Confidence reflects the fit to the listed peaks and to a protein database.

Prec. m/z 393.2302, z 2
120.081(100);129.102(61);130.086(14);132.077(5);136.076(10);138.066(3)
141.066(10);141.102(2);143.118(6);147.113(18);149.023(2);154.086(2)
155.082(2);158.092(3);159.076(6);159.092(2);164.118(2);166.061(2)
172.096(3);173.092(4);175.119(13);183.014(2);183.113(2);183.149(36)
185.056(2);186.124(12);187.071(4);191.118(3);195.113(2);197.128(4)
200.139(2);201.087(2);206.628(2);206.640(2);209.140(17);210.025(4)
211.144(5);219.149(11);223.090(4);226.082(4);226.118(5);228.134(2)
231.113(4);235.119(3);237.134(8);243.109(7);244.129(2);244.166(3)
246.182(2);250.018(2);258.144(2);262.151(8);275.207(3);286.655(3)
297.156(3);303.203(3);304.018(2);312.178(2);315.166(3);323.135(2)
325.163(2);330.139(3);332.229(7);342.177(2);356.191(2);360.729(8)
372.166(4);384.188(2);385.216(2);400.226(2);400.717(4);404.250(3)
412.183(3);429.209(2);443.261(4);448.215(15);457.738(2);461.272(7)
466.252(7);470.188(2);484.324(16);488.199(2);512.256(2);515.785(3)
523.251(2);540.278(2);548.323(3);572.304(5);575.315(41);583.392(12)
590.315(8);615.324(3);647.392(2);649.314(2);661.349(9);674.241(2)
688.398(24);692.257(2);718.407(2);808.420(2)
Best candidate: PIGNTGVK (confidence 95%)
Formula: C34H60N10O11; Precursor error: +2.0 ppm; Bond coverage: 6 of 7; Stretches of unproven order: G3-N4
Ions assigned:
* 129.102 = y1-H2O
* 130.086 = y1-NH3
* 147.113 = y1
* 183.149 = a2
* 211.144 = b2
* 246.182 = y2
* 258.144 = TGV internal
* 303.203 = y3
* 330.139 = GNTG internal
* 404.250 = y4
* 523.251 = b6-NH3
* 540.278 = b6
* 575.315 = y6
* 688.398 = y7

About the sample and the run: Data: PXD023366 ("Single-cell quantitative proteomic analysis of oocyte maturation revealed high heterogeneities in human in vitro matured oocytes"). The sample analysed here came from Homo sapiens. Experimental condition: material: oocyte (single cell); time: germinal vesicle stage; treatment: none (immature). Enzyme: trypsin. Recorded with HCD fragmentation (instrument: Q Exactive HF).